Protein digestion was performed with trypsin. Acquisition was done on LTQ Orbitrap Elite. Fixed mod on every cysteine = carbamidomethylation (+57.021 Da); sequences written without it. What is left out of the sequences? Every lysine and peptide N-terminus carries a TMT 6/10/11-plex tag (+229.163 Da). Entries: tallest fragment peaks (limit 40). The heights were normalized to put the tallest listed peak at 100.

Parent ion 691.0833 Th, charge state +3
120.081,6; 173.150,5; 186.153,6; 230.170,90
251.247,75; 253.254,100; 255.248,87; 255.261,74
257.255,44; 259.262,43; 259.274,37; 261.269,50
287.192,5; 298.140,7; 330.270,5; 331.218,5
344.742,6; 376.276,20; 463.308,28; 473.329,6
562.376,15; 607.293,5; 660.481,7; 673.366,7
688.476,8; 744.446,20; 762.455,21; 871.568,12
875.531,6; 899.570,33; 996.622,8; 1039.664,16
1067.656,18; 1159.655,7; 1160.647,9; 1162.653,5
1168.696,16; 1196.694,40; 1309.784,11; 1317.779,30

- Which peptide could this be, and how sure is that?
  TKPNPAELAEVSK (99%)

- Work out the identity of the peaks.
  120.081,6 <?>; 173.150,5 <?>; 186.153,6 <?>; 230.170,90 <tag ion>
251.247,75 <?>; 253.254,100 <?>; 255.248,87 <?>; 255.261,74 <?>
257.255,44 <?>; 259.262,43 <?>; 259.274,37 <?>; 261.269,50 <?>
287.192,5 <?>; 298.140,7 <int(PAE)>; 330.270,5 <?>; 331.218,5 <b1>
344.742,6 <b2++>; 376.276,20 <y1>; 463.308,28 <y2>; 473.329,6 <?>
562.376,15 <y3>; 607.293,5 <?>; 660.481,7 <a2>; 673.366,7 <?>
688.476,8 <b2>; 744.446,20 <y5-H2O>; 762.455,21 <y5>; 871.568,12 <?>
875.531,6 <y6>; 899.570,33 <b4>; 996.622,8 <b5>; 1039.664,16 <a6>
1067.656,18 <b6>; 1159.655,7 <?>; 1160.647,9 <?>; 1162.653,5 <?>
1168.696,16 <?>; 1196.694,40 <b7>; 1309.784,11 <b8>; 1317.779,30 <?>

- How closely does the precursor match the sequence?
  The calculated m/z comes out at 691.0837, for an error of -0.6 ppm.